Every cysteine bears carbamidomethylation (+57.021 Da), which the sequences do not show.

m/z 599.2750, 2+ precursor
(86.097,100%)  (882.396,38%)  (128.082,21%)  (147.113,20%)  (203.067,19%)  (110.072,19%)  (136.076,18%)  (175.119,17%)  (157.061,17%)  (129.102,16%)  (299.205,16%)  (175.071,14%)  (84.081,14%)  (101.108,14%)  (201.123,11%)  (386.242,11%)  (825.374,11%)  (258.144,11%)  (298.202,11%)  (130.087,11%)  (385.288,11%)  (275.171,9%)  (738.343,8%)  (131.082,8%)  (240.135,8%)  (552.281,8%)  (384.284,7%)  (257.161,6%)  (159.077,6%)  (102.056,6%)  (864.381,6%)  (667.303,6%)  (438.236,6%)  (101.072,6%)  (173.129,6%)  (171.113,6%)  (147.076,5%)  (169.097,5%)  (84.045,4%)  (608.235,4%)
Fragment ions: y1+ +K 147.113; y2+ +Q 275.171; y3+ +Y 438.236; y4+ +N 552.281; y5+ +D 667.303; y6+ +A 738.343; y7+ +S 825.374; y8+ +G 882.396; b2+ +SD 203.067; y1-H2O+ 129.102; y1-NH3+ 130.087; y2-H2O+ 257.161; y2-NH3+ 258.144; y8-H2O+ 864.381; a2+ 175.071; SA-CO internal 131.082; SA internal 159.077; IG internal 171.113; Imm-Q-NH3 84.045; Imm-K-NH3 84.081; Imm-L/I 86.097; Imm-Q 101.072; Imm-K 101.108; Imm-Y 136.076
Candidate sequences:
1. SDIGSADNYQK (almost certain, 99%)
Modifications: none
Molecular formula: C49H76N14O21
Monoisotopic mass: 1196.5309 Da
Explained intensity: 68%
Cleavages seen: 9 of 10
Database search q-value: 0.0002
Protein: Mitotic chromosome and X-chromosome-associated protein mix-1 (mix-1, Q09591)
Measured neutral mass: 1196.535 Da
Order taken from the database: S1-D2

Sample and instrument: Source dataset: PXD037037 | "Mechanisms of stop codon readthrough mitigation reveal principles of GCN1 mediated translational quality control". The study's record names Caenorhabditis elegans and Homo sapiens. The study examines how metazoan cells clear proteins made by stop codon readthrough into the 3′UTR, involving the BAG6 chaperone complex and the ribosome collision sensor GCN1. Proteomics covers affinity pull-downs (GFP-Trap interactome and mRNA pull-down of a YFP reporter) from C. elegans and samples from human HEK293 cells. Proteins were proteolysed with trypsin. Instrument = Q Exactive HF; fragmentation = HCD.